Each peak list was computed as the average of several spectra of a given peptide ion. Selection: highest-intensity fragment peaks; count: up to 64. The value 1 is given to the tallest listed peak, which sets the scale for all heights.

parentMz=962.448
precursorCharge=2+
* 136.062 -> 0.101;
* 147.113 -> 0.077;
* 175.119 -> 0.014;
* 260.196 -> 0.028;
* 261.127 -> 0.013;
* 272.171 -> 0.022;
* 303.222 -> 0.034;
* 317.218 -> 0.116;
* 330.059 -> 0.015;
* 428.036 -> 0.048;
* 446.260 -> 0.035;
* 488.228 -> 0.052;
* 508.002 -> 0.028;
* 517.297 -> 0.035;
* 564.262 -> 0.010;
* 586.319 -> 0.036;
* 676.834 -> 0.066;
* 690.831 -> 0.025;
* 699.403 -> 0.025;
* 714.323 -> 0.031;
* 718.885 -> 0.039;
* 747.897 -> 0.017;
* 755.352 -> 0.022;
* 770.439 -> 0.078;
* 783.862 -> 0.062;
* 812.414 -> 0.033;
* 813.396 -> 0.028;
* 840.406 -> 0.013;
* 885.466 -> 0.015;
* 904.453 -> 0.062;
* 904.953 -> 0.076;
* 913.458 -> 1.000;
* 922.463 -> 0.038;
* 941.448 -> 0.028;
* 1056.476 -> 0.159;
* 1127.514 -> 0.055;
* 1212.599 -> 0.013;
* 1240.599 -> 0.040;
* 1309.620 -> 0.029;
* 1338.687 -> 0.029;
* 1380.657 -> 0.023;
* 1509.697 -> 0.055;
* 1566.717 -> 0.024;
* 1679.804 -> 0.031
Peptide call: MAERPEVQDALS[Phospho]AEGLK, 0.99
PTMs: phosphorylation on S12 | Elemental formula: C77H131N22O31PS | Calculated mass: 1922.8809 Da | Bonds covered: 12 of 16 | Order not fixed by the main ion series: M1-R4, P5-E6
Explained peaks:
- y1 +K, 147.113
- y2 +L, 260.196
- y3 +G, 317.218
- y4 +E, 446.260
- y5 +A, 517.297
- b4, 488.228
- b6 +PE, 714.323
- b7 +V, 813.396
- b8 +Q, 941.448
- b9 +D, 1056.476
- b10 +A, 1127.514
- b10(2+), 564.262
- b11 +L, 1240.599
- y6-H3PO4, 586.319
- y7-H3PO4, 699.403
- y8-H3PO4, 770.439
- y9-H3PO4, 885.466
- y13-H3PO4, 1338.687
- y14-H3PO4(2+), 747.897
- y15-H3PO4(2+), 812.414
- b12-H3PO4, 1309.620
- b13-H3PO4, 1380.657
- b13-H3PO4(2+), 690.831
- b14-H3PO4, 1509.697
- b14-H3PO4(2+), 755.352
- b15-H3PO4, 1566.717
- b15-H3PO4(2+), 783.862
- b16-H3PO4, 1679.804
- b16-H3PO4(2+), 840.406
- a11, 1212.599
- parent-H3PO4(2+), 913.458

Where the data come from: Organism of origin: Escherichia coli. The peptide ions were fragmented by HCD.